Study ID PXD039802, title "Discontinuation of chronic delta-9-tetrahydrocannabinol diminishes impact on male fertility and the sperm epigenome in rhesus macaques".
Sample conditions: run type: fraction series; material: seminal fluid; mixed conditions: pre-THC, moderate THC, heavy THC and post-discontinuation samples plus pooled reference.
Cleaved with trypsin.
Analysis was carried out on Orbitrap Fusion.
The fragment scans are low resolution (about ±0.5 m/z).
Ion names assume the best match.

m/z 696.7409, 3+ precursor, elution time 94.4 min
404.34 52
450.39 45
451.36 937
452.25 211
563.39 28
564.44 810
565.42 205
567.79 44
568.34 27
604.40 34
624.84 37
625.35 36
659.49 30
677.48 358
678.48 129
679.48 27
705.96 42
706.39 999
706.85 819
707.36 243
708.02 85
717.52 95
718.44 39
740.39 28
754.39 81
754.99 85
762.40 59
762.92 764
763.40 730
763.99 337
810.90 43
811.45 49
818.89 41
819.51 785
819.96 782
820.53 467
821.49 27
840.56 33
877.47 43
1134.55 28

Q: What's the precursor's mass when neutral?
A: (m/z − 1.00728) × 3 = 2087.201 Da.

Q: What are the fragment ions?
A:
404.34: b1
451.36: y1
452.25: y1 M+1
564.44: y2
565.42: y2 M+1
567.79: b7^2
604.40: b3
624.84: b8^2
659.49: y3-H2O
677.48: y3
678.48: y3 M+1
706.39: b9^2
717.52: b4
718.44: b4 M+1
754.39: b10-H2O^2 or b10-NH3^2
762.92: b10^2
819.51: b11^2
840.56: y4
877.47: b5
1134.55: b7

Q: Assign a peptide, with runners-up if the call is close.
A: (tmtpro)-VSLLC(cam)QENYLIK(tmtpro) - 0.99

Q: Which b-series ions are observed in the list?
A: b1, b3, b4, b5, b7, b8, b9, b10 and b11.

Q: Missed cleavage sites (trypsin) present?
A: The peptide contains none.

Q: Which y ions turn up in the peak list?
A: y1, y2, y3 and y4.